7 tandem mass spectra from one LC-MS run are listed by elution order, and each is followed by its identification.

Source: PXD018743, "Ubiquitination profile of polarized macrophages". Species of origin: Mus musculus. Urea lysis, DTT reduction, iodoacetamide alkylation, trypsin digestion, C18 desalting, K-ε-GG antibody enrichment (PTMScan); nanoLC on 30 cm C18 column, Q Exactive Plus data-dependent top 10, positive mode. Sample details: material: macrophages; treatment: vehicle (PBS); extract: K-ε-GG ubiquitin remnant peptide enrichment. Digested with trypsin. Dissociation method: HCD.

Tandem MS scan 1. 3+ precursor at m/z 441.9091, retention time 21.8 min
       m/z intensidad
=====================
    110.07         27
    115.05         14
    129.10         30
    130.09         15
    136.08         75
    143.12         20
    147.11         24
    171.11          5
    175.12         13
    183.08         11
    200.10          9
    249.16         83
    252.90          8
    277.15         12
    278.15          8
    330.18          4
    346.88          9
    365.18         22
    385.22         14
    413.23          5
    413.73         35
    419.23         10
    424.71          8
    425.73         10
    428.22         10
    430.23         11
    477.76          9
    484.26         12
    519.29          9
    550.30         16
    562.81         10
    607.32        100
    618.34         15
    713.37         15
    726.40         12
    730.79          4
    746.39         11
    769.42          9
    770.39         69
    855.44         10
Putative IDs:
1. AQGLVEK(+114.04)AHTR: 99%
Source protein: Tubby-related protein 3 (Tulp3, O88413); Organism: Mus musculus
Fragment assignments: 110.07 [Imm-H]; 175.12 [y1+]; 484.26 [y4+]; 726.40 [y5+]; 183.08 [b2-NH3+]; 855.44 [y6+]; 562.81 [y9++]; 428.22 [y6++]; 477.76 [y7++]; 200.10 [b2+]; 413.23 [y3+]

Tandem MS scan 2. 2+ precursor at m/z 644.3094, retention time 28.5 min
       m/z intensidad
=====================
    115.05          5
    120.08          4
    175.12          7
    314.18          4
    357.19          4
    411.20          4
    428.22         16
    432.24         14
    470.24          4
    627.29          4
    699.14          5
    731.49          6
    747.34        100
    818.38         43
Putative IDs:
1. (+42.01)-ANK(+114.04)APSQMER: 90%
Source protein: Protein S100-A9 (S100a9, P31725); Organism: Mus musculus
Fragment assignments: 747.34 [y6+]; 818.38 [y7+]; 428.22 [internal NK(+114.04)A]; 175.12 [y1+]; 357.19 [internal NK(+114.04)]; 314.18 [internal K(+114.04)A]; 470.24 [b3+]

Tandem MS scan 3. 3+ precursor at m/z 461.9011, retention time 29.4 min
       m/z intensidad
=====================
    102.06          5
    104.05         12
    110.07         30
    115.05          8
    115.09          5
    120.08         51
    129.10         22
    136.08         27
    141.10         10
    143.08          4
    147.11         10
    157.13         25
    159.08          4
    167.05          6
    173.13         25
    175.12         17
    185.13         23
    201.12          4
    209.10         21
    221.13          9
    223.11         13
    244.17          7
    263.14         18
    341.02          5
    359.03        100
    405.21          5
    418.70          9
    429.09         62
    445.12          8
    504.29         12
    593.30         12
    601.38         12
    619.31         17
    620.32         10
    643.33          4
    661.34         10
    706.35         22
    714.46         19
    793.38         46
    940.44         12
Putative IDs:
1. IAASTFSSDSK(+114.04)R: 99%
Source protein: U3 small nucleolar RNA-associated protein 18 homolog (Utp18, Q5SSI6); Organism: Mus musculus
Fragment assignments: 120.08 [Imm-F]; 793.38 [y6+]; 157.13 [a2+]; 185.13 [b2+]; 706.35 [y5+]; 619.31 [y4+]; 175.12 [y1+]; 940.44 [y7+]; 504.29 [y3+]

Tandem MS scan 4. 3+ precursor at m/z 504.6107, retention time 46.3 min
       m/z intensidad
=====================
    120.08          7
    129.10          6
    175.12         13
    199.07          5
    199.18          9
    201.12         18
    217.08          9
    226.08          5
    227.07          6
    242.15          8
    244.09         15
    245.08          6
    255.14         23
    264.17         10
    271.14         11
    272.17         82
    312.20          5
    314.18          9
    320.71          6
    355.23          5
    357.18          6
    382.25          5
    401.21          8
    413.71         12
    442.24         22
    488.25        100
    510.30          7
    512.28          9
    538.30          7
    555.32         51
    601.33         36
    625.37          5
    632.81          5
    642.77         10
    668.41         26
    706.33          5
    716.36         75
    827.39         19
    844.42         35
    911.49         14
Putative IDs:
1. AK(+114.04)QLLQDISEPR: 99%
Source protein: E3 ubiquitin-protein ligase RNF213 (Rnf213, E9Q555); Organism: Mus musculus
Fragment assignments: 488.25 [y4+]; 272.17 [y2+]; 716.36 [y6+]; 555.32 [b4+]; 601.33 [y5+]; 844.42 [y7+]; 668.41 [b5+]; 255.14 [y2-NH3+]; 442.24 [b3+]; 827.39 [y7-NH3+]; 201.12 [internal IS]; 244.09 [internal QD]; 911.49 [b7+]; 175.12 [y1+]; 413.71 [y7-H2O++]; 217.08 [internal SE]; 314.18 [b2+]; 242.15 [internal QL]; 401.21 [y3+]; 538.30 [b4-NH3+]; 357.18 [internal LQD]; 355.23 [internal QLL]; 199.07 [internal SE-H2O]

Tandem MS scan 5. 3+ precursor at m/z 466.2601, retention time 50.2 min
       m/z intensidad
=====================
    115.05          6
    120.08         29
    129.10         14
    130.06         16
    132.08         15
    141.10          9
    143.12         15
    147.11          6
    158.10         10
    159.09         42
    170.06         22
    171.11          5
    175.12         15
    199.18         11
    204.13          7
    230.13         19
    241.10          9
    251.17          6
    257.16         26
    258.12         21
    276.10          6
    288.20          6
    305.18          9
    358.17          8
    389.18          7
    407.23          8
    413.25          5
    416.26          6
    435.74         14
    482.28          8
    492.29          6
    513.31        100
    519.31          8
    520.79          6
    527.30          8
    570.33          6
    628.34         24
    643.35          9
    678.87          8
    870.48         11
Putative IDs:
1. WAVGIK(+114.04)DPQIR: 99%
Source protein: Lysine-specific demethylase 2A (Kdm2a, P59997); Organism: Mus musculus
Fragment assignments: 513.31 [y4+]; 159.09 [Imm-W]; 257.16 [y4++]; 628.34 [y5+]; 258.12 [b2+]; 230.13 [a2+]; 175.12 [y1+]; 143.12 [internal AV-CO]; 435.74 [y6++]; 870.48 [y6+]; 527.30 [b5+]; 358.17 [internal K(+114.04)D]; 520.79 [y8++]; 570.33 [y9++]; 416.26 [y3+]; 288.20 [y2+]; 492.29 [y7++]; 413.25 [internal GIK(+114.04)]; 171.11 [internal AV]

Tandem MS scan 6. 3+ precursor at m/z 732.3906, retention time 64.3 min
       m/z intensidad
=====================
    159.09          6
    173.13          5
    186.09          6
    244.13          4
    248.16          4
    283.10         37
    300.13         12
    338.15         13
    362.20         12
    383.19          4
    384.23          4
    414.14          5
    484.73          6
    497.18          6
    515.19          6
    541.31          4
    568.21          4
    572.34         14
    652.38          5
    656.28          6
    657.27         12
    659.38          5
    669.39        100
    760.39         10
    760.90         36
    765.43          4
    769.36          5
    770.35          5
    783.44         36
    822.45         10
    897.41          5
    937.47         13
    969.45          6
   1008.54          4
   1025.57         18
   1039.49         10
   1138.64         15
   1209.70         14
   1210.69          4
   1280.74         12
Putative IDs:
1. QGNMTAALQAALK(+114.04)NPPINTK: 99%
Source protein: Actin-related protein 2/3 complex subunit 5 (Arpc5, Q9CPW4); Organism: Mus musculus
Fragment assignments: 669.39 [y6+]; 283.10 [b3-NH3+]; 783.44 [y7+]; 1025.57 [y8+]; 1138.64 [y9+]; 572.34 [y5+]; 1209.70 [y10+]; 362.20 [y3+]; 300.13 [b3+]; 1280.74 [y11+]; 657.27 [b7-NH3+]; 1039.49 [b11-H2O+]; 186.09 [b2+]; 656.28 [b7-H2O+]; 515.19 [b5-NH3+]; 969.45 [b10-NH3+]; 897.41 [b9-H2O+]; 769.36 [b8-H2O+]; 652.38 [y6-NH3+]; 414.14 [b4-NH3+]; 770.35 [b8-NH3+]; 384.23 [internal AALQ]; 248.16 [y2+]; 541.31 [internal ALK(+114.04)N]; 244.13 [internal TAA]; 765.43 [y7-H2O+]; 1008.54 [y8-NH3+]

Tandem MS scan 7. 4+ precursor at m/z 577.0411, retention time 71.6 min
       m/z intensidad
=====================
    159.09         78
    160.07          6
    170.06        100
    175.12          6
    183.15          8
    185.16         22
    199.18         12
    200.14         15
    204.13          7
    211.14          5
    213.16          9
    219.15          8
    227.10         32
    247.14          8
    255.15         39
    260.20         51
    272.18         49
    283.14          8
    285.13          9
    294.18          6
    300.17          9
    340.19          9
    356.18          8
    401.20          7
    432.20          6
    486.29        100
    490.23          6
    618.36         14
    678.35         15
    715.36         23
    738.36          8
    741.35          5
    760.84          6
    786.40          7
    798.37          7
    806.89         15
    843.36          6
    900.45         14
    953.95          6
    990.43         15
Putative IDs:
1. WLVFFHFGKNENANDPELK: 99%
Source protein: DnaJ homolog subfamily C member 10 (Dnajc10, Q9DC23); Organism: Mus musculus
Fragment assignments: 486.29 [y4+]; 159.09 [Imm-W]; 260.20 [y2+]; 272.18 [a2+]; 227.10 [internal PE]; 715.36 [y6+]; 185.16 [internal LV-CO]; 806.89 [y14++]; 900.45 [y8+]; 213.16 [internal LV]; 285.13 [internal FH]; 340.19 [internal PEL]; 300.17 [b2+]; 219.15 [internal VF-CO]; 738.36 [y13++]; 247.14 [internal VF]; 798.37 [y14-NH3++]; 786.40 [y7+]; 953.95 [y16++]; 432.20 [internal FFH]